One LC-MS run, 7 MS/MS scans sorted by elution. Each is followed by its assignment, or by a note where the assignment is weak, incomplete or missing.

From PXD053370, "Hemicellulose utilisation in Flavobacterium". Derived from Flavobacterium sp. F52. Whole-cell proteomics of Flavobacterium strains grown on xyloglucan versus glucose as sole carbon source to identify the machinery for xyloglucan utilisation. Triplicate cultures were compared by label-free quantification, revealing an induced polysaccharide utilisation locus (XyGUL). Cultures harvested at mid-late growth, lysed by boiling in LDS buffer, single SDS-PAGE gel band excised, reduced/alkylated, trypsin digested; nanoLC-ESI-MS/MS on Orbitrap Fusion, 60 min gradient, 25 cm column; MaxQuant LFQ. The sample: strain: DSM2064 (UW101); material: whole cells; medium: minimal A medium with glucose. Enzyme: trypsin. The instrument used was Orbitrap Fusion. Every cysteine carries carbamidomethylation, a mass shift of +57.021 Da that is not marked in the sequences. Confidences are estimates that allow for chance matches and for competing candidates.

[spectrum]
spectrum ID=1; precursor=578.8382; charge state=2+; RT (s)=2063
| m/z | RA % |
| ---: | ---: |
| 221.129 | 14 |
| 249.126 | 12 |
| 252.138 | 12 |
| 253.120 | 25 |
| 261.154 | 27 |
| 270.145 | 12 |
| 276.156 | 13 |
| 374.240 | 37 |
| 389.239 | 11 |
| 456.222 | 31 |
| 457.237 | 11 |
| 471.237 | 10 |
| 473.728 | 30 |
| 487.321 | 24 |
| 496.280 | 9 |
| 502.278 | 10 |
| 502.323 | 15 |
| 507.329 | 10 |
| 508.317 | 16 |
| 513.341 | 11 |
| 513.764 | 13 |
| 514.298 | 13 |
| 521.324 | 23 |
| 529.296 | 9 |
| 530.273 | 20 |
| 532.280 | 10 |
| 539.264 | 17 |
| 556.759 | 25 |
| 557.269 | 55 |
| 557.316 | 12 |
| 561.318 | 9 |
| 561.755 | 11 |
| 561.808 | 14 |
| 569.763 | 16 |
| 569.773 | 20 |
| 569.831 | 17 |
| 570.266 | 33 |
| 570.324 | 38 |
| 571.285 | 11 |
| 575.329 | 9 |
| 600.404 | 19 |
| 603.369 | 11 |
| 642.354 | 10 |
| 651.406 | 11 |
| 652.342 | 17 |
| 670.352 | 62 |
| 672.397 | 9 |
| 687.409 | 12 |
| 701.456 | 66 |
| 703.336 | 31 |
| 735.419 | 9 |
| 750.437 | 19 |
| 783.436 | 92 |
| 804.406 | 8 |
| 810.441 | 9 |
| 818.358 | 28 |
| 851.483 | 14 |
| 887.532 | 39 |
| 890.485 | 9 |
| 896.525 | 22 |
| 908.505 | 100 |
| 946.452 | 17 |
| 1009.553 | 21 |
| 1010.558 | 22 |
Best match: (+26)-DKWTIIINK
Est. probability: 90%
Runners-up: none
Mass error: -2.9 ppm | Explained intensity: 48% | Bonds covered: 8 of 8
Interpreted peaks:
261.154	y2
374.240	y3
487.321	y4
600.404	y5
701.456	y6
887.532	y7
508.317	y8^2
270.145	b2
456.222	b3
557.269	b4
670.352	b5
783.436	b6
896.525	b7
1010.558	b8
253.120	b2-17
539.264	b4-18
652.342	b5-18
642.354	a5
569.831	p-18^2
570.324	p-17^2
514.298	internal WTII

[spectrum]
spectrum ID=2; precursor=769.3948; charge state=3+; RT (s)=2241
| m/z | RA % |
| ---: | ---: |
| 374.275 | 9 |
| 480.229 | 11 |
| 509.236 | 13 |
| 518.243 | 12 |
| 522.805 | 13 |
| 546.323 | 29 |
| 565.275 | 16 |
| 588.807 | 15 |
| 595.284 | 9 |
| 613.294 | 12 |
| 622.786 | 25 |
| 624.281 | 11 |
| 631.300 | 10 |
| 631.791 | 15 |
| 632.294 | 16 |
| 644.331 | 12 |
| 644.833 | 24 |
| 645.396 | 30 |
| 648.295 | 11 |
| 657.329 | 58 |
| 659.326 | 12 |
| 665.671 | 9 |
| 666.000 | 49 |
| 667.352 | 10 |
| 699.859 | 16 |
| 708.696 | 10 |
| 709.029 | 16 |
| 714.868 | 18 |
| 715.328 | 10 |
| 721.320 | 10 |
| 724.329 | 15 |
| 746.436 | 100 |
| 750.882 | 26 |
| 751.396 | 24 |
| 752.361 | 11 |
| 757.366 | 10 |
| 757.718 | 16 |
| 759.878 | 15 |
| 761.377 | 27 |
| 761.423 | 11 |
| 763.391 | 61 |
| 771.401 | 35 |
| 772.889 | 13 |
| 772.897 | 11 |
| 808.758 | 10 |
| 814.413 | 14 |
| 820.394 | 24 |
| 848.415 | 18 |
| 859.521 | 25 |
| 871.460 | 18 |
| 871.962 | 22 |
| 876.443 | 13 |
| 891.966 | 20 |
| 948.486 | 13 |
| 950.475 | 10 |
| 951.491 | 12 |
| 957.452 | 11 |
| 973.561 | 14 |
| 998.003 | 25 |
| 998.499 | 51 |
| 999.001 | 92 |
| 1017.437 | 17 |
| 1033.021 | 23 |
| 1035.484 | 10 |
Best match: QLN(deam)AHPWDALDANLTVGDKVK
Est. probability: 95%
Runners-up: none
Formula: C102H160N28O33 | Mass error: -3.3 ppm | Explained intensity: 37% | Bonds covered: 10 of 20
Interpreted peaks:
374.275	y3
546.323	y5
645.396	y6
746.436	y7
859.521	y8
973.561	y9
522.805	y10^2
871.460	y16^2
1033.021	y19^2
565.275	b5
848.415	b7
631.791	b11^2
724.329	b13^2
814.413	y15-17^2
1017.437	b9-17
622.786	b11-18^2
715.328	b13-18^2
763.391	p-18^3
632.294	b11^2 M+1
871.962	y16^2 M+1

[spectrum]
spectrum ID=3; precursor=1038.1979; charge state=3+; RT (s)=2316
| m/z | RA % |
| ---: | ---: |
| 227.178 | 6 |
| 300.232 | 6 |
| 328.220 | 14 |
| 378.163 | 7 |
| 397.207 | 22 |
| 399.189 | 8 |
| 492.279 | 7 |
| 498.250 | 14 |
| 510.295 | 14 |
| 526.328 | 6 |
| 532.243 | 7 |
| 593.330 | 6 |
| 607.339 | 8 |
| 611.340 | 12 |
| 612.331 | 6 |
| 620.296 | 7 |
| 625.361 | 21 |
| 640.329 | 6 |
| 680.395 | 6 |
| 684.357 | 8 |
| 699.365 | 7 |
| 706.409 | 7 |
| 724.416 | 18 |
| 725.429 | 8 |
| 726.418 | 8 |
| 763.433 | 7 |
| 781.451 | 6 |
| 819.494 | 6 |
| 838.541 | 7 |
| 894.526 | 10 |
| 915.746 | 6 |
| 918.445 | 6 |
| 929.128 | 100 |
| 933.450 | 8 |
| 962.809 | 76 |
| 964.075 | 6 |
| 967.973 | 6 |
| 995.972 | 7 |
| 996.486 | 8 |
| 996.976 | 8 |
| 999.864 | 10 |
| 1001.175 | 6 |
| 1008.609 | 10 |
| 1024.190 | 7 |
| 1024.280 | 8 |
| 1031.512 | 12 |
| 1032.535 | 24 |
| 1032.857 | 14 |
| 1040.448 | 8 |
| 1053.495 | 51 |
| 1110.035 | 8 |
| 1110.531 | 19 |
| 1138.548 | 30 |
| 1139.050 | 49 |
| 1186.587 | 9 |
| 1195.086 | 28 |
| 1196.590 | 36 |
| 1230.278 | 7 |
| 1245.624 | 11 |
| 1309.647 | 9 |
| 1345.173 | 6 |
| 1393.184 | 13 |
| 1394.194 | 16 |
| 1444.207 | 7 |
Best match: LITPAEVIGINGAEHVESLDIEEN(deam)GAHRK
Est. probability: 40%
Runners-up: LITPAEVIGIN(deam)GAEHVESLDIEENGAHRK (prob. 30%); something else (prob. 30%)
Interpreted peaks (best match):
967.973	y17^2
996.486	y18^2
1053.495	y19^2
1110.035	y20^2
1138.548	y21^2
1195.086	y22^2
1393.184	y26^2
929.128	y26^3
962.809	y27^3
227.178	b2
328.220	b3
625.361	b6
724.416	b7
894.526	b9
1186.587	y22-17^2
607.339	b6-18
706.409	b7-18
819.494	b8-18
300.232	a3
1032.535	p-17^3
397.207	internal PAEV
399.189	internal TPAE
510.295	internal PAEVI
1110.531	y20^2 M+1
1139.050	y21^2 M+1

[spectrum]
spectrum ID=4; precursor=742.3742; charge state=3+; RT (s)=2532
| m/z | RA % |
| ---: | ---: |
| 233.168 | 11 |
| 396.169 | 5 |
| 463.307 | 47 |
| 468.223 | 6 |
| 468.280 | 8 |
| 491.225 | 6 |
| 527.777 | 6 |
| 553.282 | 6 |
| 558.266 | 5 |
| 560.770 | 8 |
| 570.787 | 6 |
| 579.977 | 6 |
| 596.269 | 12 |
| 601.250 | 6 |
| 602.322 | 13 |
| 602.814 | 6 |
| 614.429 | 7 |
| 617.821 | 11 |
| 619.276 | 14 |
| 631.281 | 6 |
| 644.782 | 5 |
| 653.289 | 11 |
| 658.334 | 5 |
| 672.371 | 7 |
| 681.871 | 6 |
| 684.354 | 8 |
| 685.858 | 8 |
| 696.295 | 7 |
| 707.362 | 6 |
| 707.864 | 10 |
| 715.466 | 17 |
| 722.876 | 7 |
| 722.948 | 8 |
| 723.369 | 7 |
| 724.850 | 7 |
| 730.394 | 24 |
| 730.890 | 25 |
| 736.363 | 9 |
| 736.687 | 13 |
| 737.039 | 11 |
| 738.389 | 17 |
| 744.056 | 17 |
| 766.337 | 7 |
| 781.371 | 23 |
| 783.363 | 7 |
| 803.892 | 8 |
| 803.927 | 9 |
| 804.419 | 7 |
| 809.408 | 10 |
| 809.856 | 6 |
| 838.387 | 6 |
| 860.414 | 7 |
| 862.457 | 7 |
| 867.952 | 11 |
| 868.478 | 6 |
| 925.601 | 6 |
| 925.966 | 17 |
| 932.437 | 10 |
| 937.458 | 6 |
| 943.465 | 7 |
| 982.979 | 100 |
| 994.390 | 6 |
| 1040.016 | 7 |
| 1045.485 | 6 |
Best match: FLN(deam)DQFPKPLSVGPMAGFMK
Est. probability: 70%
Runners-up: FLNDQ(deam)FPKPLSVGPMAGFMK (prob. 25%)
Interpreted peaks (best match):
553.282	y5
781.371	y7
838.387	y8
937.458	y9
617.821	y12^2
681.871	y13^2
730.394	y14^2
803.927	y15^2
867.952	y16^2
982.979	y18^2
619.276	b5
766.337	b6
722.876	b13^2
1040.016	b19^2
560.770	y11-17^2
601.250	b5-18
685.858	b12-17^2
233.168	a2
736.363	p-18^3
736.687	p-17^3
730.890	y14^2 M+1

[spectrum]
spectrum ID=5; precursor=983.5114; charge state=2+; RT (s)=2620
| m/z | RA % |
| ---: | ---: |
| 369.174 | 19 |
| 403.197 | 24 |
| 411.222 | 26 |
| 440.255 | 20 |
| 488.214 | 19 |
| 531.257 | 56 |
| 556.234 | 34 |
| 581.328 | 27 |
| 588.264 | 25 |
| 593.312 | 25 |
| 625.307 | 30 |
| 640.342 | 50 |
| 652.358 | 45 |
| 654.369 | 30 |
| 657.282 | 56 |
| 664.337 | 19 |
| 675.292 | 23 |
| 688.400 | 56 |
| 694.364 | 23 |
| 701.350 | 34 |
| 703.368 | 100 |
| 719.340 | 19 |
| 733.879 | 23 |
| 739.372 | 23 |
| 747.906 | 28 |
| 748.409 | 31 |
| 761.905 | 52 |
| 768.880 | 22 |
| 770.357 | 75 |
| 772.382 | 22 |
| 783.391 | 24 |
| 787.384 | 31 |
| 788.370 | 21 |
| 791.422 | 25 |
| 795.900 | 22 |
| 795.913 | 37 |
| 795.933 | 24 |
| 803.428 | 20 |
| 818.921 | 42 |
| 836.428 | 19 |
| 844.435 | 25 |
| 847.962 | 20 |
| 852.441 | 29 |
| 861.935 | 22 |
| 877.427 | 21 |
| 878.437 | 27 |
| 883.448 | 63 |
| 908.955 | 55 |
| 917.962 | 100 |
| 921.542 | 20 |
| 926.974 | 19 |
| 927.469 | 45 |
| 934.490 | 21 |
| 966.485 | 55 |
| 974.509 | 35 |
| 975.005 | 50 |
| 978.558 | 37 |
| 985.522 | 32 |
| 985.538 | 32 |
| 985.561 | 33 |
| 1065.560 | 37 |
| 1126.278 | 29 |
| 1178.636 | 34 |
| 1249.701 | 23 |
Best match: SAIMQWGNVGGLVAGLYTK as its M+1 isotope
Est. probability: 70%
Runners-up: SAIMQWGN(deam)VGGLVAGLYTK (prob. 5%); something else (prob. 25%)
Interpreted peaks (best match):
411.222	y3
581.328	y5
652.358	y6
921.542	y9
978.558	y10
403.197	b4
531.257	b5
974.509	p-17^2
975.005	p-17^2 M+1

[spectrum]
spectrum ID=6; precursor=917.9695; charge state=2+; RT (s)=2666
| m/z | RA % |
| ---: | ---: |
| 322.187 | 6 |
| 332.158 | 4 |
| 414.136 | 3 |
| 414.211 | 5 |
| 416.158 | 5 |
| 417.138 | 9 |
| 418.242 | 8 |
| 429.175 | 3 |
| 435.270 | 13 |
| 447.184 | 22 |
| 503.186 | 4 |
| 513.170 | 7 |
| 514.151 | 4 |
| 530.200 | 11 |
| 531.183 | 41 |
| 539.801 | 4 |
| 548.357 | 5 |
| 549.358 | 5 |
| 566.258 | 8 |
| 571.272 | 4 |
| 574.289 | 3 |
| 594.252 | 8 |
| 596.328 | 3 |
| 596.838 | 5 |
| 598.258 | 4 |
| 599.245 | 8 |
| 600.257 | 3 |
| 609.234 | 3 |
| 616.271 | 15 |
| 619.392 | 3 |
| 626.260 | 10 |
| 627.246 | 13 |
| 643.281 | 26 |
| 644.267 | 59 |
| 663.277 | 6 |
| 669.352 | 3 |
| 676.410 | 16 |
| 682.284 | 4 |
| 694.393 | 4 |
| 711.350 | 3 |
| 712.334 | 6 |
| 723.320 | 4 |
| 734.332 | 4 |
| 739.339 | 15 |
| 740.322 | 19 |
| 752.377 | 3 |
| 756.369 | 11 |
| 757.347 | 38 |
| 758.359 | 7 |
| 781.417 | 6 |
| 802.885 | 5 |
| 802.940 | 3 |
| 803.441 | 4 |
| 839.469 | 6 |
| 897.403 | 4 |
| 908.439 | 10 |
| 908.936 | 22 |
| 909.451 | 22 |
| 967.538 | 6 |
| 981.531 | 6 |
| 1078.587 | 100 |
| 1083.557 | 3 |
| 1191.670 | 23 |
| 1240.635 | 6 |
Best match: DN(deam)WNILPSLSYIGVSR
Est. probability: 75%
Runners-up: DNWN(deam)ILPSLSYIGVSR (prob. 20%)
Source protein: Outer membrane porin F (oprF_1, A0AAC9CZF7)
Interpreted peaks (best match):
418.242	y4
694.393	y6
781.417	y7
981.531	y9
1078.587	y10
539.801	y10^2
1191.670	y11
802.940	y14^2
417.138	b3
531.183	b4
644.267	b5
757.347	b6
513.170	b4-18
514.151	b4-17
626.260	b5-18
627.246	b5-17
739.339	b6-18
740.322	b6-17
503.186	a4
616.271	a5
909.451	p-17^2
414.211	internal WNI
416.158	internal N(deam)WN
803.441	y14^2 M+1

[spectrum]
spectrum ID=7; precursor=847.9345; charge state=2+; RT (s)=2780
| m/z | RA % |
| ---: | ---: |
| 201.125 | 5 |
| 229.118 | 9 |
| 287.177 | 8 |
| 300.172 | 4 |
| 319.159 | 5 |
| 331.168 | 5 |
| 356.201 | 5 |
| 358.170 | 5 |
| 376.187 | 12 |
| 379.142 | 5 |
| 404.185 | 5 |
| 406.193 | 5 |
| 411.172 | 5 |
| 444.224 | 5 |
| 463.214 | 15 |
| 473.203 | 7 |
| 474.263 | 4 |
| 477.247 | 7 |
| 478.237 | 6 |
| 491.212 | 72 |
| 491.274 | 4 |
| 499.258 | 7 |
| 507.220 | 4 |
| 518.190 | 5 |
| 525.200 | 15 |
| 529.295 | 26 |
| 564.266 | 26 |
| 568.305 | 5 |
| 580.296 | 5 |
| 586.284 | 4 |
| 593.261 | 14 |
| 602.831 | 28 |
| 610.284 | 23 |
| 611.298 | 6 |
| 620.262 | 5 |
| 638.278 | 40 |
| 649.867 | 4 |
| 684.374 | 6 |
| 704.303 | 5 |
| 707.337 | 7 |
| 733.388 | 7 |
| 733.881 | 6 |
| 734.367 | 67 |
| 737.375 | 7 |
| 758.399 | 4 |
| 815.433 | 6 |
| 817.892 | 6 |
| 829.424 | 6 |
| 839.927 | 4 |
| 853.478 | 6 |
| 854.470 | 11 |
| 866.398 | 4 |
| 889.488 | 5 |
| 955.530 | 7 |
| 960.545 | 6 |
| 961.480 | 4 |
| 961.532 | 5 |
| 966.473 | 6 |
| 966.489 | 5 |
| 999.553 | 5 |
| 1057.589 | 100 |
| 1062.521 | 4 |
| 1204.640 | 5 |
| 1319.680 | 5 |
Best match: DLFDFPIIGLTGSN(deam)GK
Est. probability: 90%
Runners-up: none
Formula: C78H119N17O25 | Mass error: -1.1 ppm | Explained intensity: 64% | Bonds covered: 10 of 15
Interpreted peaks:
319.159	y3
406.193	y4
463.214	y5
564.266	y6
734.367	y8
960.545	y10
1057.589	y11
529.295	y11^2
602.831	y12^2
1319.680	y13
733.881	y14^2
229.118	b2
376.187	b3
491.212	b4
638.278	b5
358.170	b3-18
473.203	b4-18
201.125	a2
610.284	a5
507.220	internal FDFP